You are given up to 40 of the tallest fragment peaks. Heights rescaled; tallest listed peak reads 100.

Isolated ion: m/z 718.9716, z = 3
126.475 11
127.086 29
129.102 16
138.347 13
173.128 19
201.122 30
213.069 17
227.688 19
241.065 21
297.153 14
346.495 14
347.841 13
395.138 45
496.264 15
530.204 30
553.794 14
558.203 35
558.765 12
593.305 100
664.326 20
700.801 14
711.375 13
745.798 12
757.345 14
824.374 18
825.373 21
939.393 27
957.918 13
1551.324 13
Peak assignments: int. LS-CO (173.128) | int. LS (201.122) | a(2) (213.069) | b(2) (241.065) | y(5)++ (297.153) | b(4) (395.138) | a(5) (530.204) | b(5) (558.203) | y(5) (593.305) | y(7) (824.374) | y(8) (939.393) | y(17)++ (957.918)
Possible peptides: {"C(pyrocam)PPGYIGLSC(cam)QDC(cam)APGYTR": "40%", "something unlisted": "60%"}
Observed mass: 2153.893 Da

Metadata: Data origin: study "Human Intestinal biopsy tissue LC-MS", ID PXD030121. Sample: Homo sapiens. Recorded for this sample: material: colon biopsy tissue; clinical group: severe ulcerative colitis; treatment: none (no infliximab history). Protease used: trypsin. Data were collected with HCD fragmentation on Orbitrap Exploris 480.